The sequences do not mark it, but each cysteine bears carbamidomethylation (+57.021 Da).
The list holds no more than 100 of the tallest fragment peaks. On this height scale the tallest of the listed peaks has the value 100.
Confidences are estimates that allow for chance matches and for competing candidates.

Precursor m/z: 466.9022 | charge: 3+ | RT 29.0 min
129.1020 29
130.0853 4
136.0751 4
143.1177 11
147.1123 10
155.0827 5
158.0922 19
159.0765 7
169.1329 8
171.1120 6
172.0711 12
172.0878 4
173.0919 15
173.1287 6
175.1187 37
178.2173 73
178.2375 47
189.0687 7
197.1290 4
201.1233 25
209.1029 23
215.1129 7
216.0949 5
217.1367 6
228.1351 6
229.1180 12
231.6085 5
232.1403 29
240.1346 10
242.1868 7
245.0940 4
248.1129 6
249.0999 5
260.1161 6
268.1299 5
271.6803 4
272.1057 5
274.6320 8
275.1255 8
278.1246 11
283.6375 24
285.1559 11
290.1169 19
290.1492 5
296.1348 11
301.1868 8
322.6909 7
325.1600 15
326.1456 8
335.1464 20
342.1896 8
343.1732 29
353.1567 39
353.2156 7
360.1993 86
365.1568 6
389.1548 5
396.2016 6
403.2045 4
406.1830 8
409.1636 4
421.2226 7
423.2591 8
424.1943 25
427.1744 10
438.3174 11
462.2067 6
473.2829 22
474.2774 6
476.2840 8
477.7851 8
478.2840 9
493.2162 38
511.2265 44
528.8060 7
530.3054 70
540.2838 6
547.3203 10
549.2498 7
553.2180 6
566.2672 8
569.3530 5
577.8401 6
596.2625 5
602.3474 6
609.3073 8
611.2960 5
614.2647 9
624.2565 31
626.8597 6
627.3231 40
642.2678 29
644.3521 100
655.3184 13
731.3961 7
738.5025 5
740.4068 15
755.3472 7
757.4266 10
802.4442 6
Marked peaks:
- 175.1187: y1
- 232.1403: y2
- 360.1993: y3
- 473.2829: y4
- 530.3054: y5
- 644.3521: y6
- 757.4266: y7
- 216.0949: b2
- 353.1567: b3
- 424.1943: b4
- 511.2265: b5
- 642.2678: b6
- 755.3472: b7
- 158.0922: y1-NH3
- 215.1129: y2-NH3
- 342.1896: y3-H2O
- 343.1732: y3-NH3
- 172.0878: y3-NH3 2+
- 627.3231: y6-NH3
- 740.4068: y7-NH3
- 335.1464: b3-H2O
- 406.1830: b4-H2O
- 493.2162: b5-H2O
- 624.2565: b6-H2O
- 325.1600: a3
- 396.2016: a4
- 143.1177: internal GL-CO
- 159.0765: internal AS
- 171.1120: internal GL
- 172.0711: internal NG
- 209.1029: internal HA
- 228.1351: internal IN
- 272.1057: internal ASM-H2O
- 278.1246: internal HAS-H2O
- 285.1559: internal ING
- 290.1169: internal ASM
- 296.1348: internal HAS
- 427.1744: internal HASM
Proposed peptide: SQHASMINGLQGR [secure]
Mods: none
Theoretical neutral mass: 1397.6834 Da
Precursor mass error: +1.0 ppm
Explained intensity: 60%
Cleavages seen: 11 of 12
Precursor neutral mass: 1397.685 Da

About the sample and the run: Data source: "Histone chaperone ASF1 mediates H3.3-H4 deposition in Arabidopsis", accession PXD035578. Material from Arabidopsis thaliana was analysed. Recorded for this sample: strain: Col-0; method: IP-MS, 140 min gradient, Orbitrap. Proteolysis was carried out with trypsin. Fragmented using HCD.